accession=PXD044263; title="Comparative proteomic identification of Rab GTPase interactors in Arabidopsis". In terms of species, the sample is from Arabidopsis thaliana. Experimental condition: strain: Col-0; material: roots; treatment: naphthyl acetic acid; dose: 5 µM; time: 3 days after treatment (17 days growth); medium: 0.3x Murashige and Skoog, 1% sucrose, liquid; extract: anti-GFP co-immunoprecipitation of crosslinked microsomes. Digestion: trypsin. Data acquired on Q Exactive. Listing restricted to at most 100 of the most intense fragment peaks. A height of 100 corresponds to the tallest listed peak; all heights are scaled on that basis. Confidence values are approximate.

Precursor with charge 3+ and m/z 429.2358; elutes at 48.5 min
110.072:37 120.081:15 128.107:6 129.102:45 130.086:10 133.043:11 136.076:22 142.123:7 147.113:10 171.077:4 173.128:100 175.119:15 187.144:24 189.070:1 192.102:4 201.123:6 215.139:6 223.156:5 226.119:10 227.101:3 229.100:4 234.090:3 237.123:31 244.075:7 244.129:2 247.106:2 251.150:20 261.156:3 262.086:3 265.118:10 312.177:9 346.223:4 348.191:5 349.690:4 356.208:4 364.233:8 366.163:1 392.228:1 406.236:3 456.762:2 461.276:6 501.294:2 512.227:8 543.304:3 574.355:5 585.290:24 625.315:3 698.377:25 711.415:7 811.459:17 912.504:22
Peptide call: SLC(cam)TIHLLSNK 99%
Formula: C55H96N16O17S | Calculated mass: 1284.6860 Da | Share of listed intensity explained: 45% | Backbone bonds with an ion: 7 of 10 | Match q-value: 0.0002 | Residues whose order the peaks leave open: S1-L2, C3-I5
Peaks accounted for:
147.113,y1 +K
261.156,y2 +N
348.191,y3 +S
461.276,y4 +L
574.355,y5 +L
711.415,y6 +H
356.208,y6 2+
201.123,b2 +SL
129.102,y1-H2O
130.086,y1-NH3
244.129,y2-NH3
173.128,a2
364.233,internal-IHL
512.227,internal-C(cam)TIH
110.072,imm. H
133.043,imm. C(cam)